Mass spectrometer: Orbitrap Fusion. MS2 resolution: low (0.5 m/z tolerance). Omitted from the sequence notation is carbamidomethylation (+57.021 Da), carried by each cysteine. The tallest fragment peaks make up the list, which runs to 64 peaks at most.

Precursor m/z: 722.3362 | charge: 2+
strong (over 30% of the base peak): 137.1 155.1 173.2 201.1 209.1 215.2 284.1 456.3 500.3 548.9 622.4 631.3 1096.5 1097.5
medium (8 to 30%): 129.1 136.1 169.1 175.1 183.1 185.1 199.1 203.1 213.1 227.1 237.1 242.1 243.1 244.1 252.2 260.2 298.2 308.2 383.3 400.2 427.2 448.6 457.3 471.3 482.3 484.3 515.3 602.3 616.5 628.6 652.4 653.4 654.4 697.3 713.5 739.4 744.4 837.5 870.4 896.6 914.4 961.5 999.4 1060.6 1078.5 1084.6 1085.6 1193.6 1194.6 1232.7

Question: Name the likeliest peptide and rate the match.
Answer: SIFPEMHSDSASK[Label:13C(6)15N(2)], 99%

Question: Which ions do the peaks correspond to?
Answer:
137.1  y1-18
155.1  y1
173.2  a2
183.1  b2-18
201.1  b2
242.1  y2
400.2  y4
427.2  b4-18
500.3  y9^2+
515.3  y5
548.9  y10^2+
602.3  y6
622.4  y11^2+
713.5  parent-18^2+
739.4  y7
870.4  y8
999.4  y9
1078.5  y10-18
1096.5  y10
1097.5  y10 M+1

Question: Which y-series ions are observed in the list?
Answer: y1, y2, y4, y5, y6, y7, y8, y9, y10 and y11.

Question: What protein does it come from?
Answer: Rho GTPase-activating protein 17 (ARHGAP17, Q68EM7), residues 850 to 862.

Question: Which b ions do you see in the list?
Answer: b2.

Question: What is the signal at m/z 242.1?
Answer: m/z 242.1 is due to y2, that is, the last 2 residues (SK), charge 1+.